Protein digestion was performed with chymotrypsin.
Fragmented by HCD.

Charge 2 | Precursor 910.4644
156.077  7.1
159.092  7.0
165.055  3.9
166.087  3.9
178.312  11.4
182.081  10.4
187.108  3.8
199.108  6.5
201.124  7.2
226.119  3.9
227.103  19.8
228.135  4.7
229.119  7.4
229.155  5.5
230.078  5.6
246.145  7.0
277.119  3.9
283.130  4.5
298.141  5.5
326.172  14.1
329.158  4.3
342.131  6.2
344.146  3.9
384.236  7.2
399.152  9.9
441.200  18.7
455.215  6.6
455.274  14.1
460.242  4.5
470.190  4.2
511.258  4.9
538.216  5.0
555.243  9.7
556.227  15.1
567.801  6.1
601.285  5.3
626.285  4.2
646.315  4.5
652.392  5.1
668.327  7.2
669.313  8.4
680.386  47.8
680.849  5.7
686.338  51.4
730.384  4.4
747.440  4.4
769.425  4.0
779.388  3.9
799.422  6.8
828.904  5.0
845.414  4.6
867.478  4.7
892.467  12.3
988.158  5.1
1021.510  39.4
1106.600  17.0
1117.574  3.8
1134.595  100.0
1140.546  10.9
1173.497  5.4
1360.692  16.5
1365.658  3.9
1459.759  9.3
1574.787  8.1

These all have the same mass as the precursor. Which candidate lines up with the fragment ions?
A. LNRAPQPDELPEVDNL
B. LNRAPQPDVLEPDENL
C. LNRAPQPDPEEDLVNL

The peptide is LNRAPQPDELPEVDNL (A). How many b and y ions does each candidate match? 20 for A, 9 for B and 9 for C.

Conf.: secure, 99%
Assignments: 246.145 is y2, 460.242 is y4, 686.338 is y6, 799.422 is y7, 1140.546 is y10, 1365.658 is y12, 228.135 is b2, 384.236 is b3, 455.274 is b4, 680.386 is b6, 892.467 is b8, 1021.510 is b9, 511.258 is b9²⁺, 1134.595 is b10, 567.801 is b10²⁺, 1360.692 is b12, 680.849 is b12²⁺, 1459.759 is b13, 730.384 is b13²⁺, 1574.787 is b14, 229.119 is y2-NH3, 344.146 is y3-NH3, 668.327 is y6-H2O, 669.313 is y6-NH3, 845.414 is y15-NH3²⁺, 1117.574 is b10-NH3, 779.388 is b14-NH3²⁺, 652.392 is a6, 1106.600 is a10, 199.108 is internal PE-CO, 226.119 is internal PQ, 227.103 is internal PE, 230.078 is internal DN, 326.172 is internal PEV, 342.131 is internal PDE, 441.200 is internal PEVD, 455.215 is internal PDEL, 470.190 is internal QPDE, 555.243 is internal PEVDN